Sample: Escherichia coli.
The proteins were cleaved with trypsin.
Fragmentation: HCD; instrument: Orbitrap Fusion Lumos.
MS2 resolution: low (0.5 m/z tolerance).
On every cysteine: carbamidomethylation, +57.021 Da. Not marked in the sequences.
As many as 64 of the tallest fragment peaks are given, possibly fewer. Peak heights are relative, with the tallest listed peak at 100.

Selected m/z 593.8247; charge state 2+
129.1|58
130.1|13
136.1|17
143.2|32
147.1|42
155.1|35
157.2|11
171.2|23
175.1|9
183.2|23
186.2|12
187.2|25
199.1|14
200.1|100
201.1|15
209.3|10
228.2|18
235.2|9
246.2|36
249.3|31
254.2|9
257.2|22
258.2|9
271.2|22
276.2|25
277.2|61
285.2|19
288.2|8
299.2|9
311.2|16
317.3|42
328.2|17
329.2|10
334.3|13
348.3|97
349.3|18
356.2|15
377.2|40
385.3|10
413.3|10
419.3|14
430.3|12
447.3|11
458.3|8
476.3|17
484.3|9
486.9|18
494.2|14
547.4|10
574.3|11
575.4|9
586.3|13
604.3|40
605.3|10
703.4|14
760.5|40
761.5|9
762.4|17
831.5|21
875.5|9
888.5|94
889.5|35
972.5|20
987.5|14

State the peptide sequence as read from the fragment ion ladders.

In neutral form, the 2+ precursor at m/z 593.8247 has a mass of 1185.635 Da.

Take water plus a proton (19.018) as the start and read the y series from the C-terminus:
y1 147.1: +128.1 = K/Q
y2 276.2: +129.1 = E
y3 377.2: +101.0 = T
y4 476.3: +99.1 = V
y5 547.4: +71.1 = A
y6 604.3: +56.9 = G
y7 703.4: +99.1 = V
y8 760.5: +57.1 = G
y9 831.5: +71.0 = A
y10 888.5: +57.0 = G
y11 987.5: +99.0 = V
The last y ion falls 199.1 short of MH+, which corresponds to a mass that would fit A + K/Q

b ladder (N-terminus first), start = proton (1.007):
b 129.1: +128.1 = a mass that would fit K/Q, or A + G
b 200.1: +71.0 = A
b 299.2: +99.1 = V
b 356.2: +57.0 = G
b 484.3: +128.1 = a mass that would fit K/Q, or A + G

From these steps alone: [128.1]AVGAGVGAVTE(K/Q).

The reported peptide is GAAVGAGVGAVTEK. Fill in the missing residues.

128.1: GA, 128.059 by calculation
Its calculated mass is 1185.635 Da, and the precursor gives 1185.635.

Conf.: 99%
Annotation: 200.1 -> b3, 888.5 -> y10, 129.1 -> b2, 147.1 -> y1, 760.5 -> y8, 377.2 -> y3, 604.3 -> y6, 889.5 -> y10 M+1, 276.2 -> y2, 271.2 -> a4, 831.5 -> y9, 328.2 -> a5, 476.3 -> y4, 356.2 -> b5, 703.4 -> y7, 987.5 -> y11, 605.3 -> y6 M+1, 547.4 -> y5, 299.2 -> b4, 761.5 -> y8 M+1, 484.3 -> b7, 458.3 -> y4-H2O